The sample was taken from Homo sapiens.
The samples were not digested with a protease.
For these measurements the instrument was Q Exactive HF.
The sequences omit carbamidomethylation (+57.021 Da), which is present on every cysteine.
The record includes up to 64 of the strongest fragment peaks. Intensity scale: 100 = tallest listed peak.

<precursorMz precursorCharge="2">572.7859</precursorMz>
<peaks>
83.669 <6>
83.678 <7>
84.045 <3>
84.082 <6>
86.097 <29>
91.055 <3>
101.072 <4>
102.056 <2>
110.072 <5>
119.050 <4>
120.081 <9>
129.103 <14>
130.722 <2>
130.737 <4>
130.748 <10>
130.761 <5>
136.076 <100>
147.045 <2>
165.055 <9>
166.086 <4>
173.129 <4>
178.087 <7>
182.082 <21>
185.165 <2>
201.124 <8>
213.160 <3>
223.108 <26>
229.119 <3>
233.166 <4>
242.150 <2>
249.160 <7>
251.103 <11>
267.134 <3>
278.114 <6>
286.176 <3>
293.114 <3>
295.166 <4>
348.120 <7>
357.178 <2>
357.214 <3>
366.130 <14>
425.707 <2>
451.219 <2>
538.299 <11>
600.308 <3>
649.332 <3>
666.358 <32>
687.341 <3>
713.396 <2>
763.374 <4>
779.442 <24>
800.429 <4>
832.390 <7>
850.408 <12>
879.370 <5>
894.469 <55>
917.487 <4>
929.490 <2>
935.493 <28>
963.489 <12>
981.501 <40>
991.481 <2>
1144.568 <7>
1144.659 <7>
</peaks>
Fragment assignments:
| m/z | ion |
|---|---|
| 182.082 | y1 |
| 295.166 | y2 |
| 538.299 | y4 |
| 666.358 | y5 |
| 779.442 | y6 |
| 894.469 | y7 |
| 981.501 | y8 |
| 251.103 | b2 |
| 366.130 | b3 |
| 763.374 | b6 |
| 850.408 | b7 |
| 425.707 | b7^2+ |
| 963.489 | b8 |
| 649.332 | y5-NH3 |
| 348.120 | b3-H2O |
| 832.390 | b7-H2O |
| 223.108 | a2 |
| 935.493 | a8 |
| 1144.568 | precursor |
| 173.129 | internal SL-CO |
| 201.124 | internal SL |
| 229.119 | internal DI |
| 242.150 | internal IQ |
| 357.178 | internal DIQ |
| 84.045 | immonium Q-NH3 |
| 86.097 | immonium L/I |
| 101.072 | immonium Q |
| 136.076 | immonium Y |
Peptide call: YSDIQRSLY (confidence 0.99)
Modifications: none
Mass error: +1.1 ppm
Intensity explained: 74%
Bonds covered: 8 of 8
Stretches of unproven order: none